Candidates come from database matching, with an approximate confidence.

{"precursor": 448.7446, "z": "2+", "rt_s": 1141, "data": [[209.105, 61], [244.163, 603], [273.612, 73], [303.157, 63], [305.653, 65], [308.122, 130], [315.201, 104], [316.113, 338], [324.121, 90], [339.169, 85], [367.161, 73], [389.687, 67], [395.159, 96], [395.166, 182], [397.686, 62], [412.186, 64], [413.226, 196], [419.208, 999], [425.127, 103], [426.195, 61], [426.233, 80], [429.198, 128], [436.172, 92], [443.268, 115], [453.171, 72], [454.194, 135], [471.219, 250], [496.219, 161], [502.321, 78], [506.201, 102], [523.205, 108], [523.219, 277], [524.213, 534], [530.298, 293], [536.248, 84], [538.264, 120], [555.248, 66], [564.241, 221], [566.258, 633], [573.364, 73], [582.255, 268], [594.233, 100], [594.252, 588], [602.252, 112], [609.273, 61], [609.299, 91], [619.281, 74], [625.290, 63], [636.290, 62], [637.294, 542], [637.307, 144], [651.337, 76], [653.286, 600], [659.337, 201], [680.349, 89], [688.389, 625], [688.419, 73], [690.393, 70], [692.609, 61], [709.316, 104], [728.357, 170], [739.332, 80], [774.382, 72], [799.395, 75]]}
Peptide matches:
1. AHDAELIK (very high)
Theoretical neutral mass: 895.4763 Da; Error: -1.9 ppm; Bond coverage: 6 of 7; From protein: Isocitrate dehydrogenase (NADP(+)) (NEF87_000071, A0ABY6HMJ4); Residues: 497-504; Order taken from the database: I7-K8
What each peak is: 209.105 [b2], 316.113 [internal DAE], 395.166 [b4], 413.226 [y7 2+], 429.198 [internal DAEL], 453.171 [internal HDAE], 496.219 [a5], 502.321 [y4], 506.201 [b5-H2O], 524.213 [b5], 573.364 [y5], 609.299 [a6], 619.281 [b6-H2O], 637.294 [b6], 688.389 [y6]

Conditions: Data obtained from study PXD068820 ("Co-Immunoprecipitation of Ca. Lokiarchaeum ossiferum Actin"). Organism: Candidatus Lokiarchaeum ossiferum. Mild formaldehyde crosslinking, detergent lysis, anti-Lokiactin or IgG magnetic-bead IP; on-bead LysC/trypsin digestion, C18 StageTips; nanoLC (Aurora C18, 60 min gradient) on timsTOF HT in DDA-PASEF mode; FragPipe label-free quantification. The sample: material: formaldehyde-crosslinked cell lysate; treatment: anti-Lokiactin antibody pull-down; extract: immunoprecipitation, on-bead digest. Protease: trypsin. Acquisition instrument: timsTOF HT.